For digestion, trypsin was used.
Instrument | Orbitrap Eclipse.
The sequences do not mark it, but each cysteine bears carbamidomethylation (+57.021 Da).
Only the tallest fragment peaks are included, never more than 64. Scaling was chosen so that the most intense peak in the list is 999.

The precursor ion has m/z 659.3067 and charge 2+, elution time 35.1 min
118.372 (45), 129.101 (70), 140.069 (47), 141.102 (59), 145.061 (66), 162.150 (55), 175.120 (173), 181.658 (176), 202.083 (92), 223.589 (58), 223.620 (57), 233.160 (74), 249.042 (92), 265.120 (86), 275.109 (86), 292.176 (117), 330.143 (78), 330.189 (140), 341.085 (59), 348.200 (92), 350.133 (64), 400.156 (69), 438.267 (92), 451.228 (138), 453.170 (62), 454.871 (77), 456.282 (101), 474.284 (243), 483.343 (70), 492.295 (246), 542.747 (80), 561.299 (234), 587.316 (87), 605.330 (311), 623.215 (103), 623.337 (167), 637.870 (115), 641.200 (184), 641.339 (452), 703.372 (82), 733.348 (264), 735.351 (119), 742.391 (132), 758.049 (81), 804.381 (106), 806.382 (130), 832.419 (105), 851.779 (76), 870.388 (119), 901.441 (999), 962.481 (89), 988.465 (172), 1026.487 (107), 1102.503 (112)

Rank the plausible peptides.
{"SGANSPAGDSLADR": "99%"}

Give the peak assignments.
175.120 y1, 561.299 y5, 733.348 y7, 804.381 y8, 901.441 y9, 451.228 y9²⁺, 988.465 y10, 1102.503 y11, 145.061 b2, 330.143 b4, 542.747 y11-H2O²⁺

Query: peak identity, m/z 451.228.
Ion: y9²⁺. m/z: 451.228. Corresponds to the last 9 residues (PAGDSLADR), charge 2+.

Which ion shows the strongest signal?
The peak at m/z 901.441 is y9: the last 9 residues (PAGDSLADR), charge 1+.

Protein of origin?
Probable hercynylcysteine sulfoxide lyase (egtE, O69668), residues 4 to 17.